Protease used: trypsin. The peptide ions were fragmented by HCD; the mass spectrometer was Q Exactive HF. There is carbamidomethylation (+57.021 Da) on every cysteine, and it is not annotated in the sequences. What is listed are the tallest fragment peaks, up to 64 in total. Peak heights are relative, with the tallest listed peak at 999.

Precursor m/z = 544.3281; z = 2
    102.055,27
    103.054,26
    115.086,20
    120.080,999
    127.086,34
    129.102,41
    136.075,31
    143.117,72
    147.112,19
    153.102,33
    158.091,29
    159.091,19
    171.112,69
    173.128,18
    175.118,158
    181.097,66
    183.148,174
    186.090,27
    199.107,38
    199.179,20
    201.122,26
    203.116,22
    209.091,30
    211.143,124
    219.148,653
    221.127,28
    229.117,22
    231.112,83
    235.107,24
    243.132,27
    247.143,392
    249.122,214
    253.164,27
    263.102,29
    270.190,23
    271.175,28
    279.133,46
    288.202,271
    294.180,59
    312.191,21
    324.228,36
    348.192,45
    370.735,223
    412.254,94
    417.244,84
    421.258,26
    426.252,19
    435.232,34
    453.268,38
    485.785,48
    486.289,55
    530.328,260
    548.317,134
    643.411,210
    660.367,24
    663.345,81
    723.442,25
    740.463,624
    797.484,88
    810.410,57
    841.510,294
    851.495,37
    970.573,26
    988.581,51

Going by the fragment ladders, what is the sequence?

The precursor, m/z 544.3281 with charge state 2+, has neutral mass 1086.642 Da.

With water plus a proton (19.018) as the starting point, the y ladder from the C-terminus reads:
y1 175.118: +156.100 = R
y2 288.202: +113.084 = L/I
y3 417.244: +129.042 = E
y4 530.328: +113.084 = L/I
y5 643.411: +113.083 = L/I
y6 740.463: +97.052 = P
y7 841.510: +101.047 = T
y8 988.581: +147.071 = F
The whole peptide (MH+) lies 99.07 above the last y ion, matching V

Reading the b ions from the N-terminus, with a proton (1.007) as the start:
b2 247.143: +246.136 = possibly F + V (order not shown)
b3 348.192: +101.049 = T

The peptide matched here is VFTPLLEIR; its mass is calculated as 1086.644 Da. Note that the steps do not separate L from I.

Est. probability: 0.99
Explained peaks:
102.06	imm(E)
120.08	imm(F)
158.09	y1-NH3
171.11	internal TP-CO
175.12	y1
181.10	internal TP-H2O
183.15	internal PL-CO
199.11	internal TP
211.14	internal PL
219.15	a2
221.13	internal FT-CO
231.11	internal FT-H2O
243.13	internal LE
247.14	b2
249.12	internal FT
270.19	y2-H2O
271.18	y2-NH3
288.20	y2
294.18	internal TPL-H2O
312.19	internal TPL
324.23	internal PLL
348.19	b3
370.74	y6²⁺
412.25	y7-H2O²⁺
417.24	y3
421.26	y7²⁺
453.27	internal PLLE
485.79	y8-H2O²⁺
486.29	y8-H2O²⁺+i
530.33	y4
643.41	y5
723.44	y6-NH3
740.46	y6
841.51	y7
970.57	y8-H2O
988.58	y8